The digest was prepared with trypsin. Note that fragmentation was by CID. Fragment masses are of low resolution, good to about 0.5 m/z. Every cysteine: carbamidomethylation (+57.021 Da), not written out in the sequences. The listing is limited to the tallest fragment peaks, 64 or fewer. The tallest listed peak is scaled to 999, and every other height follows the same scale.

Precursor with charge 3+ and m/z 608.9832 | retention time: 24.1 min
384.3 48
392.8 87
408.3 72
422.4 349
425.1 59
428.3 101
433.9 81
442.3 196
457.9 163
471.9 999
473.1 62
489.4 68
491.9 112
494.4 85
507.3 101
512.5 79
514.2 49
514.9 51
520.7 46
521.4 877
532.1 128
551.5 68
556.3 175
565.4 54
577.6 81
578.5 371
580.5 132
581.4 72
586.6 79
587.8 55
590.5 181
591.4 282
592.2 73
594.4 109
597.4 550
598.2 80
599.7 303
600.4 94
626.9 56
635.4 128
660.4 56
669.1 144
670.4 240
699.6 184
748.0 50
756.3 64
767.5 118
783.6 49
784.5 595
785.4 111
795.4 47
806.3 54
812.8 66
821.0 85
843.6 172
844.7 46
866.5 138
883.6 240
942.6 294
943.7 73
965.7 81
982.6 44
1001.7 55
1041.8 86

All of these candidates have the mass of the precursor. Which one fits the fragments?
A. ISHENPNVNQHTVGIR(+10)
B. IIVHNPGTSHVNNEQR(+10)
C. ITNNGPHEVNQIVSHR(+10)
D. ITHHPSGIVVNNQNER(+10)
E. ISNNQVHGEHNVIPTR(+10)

Candidate D: ITHHPSGIVVNNQNER(+10). Matched b and y ions per candidate: 4 for A, 7 for B, 3 for C, 24 for D and 3 for E.

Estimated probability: 99%
Annotation: 392.8 y(6)²⁺, 422.4 b(8)²⁺, 428.3 y(3), 442.3 y(7)²⁺, 471.9 b(9)²⁺, 489.4 b(4), 491.9 y(8)²⁺, 521.4 b(10)²⁺, 556.3 y(4), 578.5 b(11)²⁺, 635.4 b(12)²⁺, 669.1 y(12)²⁺, 670.4 y(5), 699.6 b(13)²⁺, 767.5 y(6)-NH3, 784.5 y(6), 785.4 y(6)+i, 821.0 b(15)²⁺, 843.6 b(8), 844.7 b(8)+i, 866.5 y(7)-NH3, 883.6 y(7), 942.6 b(9), 943.7 b(9)+i, 982.6 y(8), 1041.8 b(10)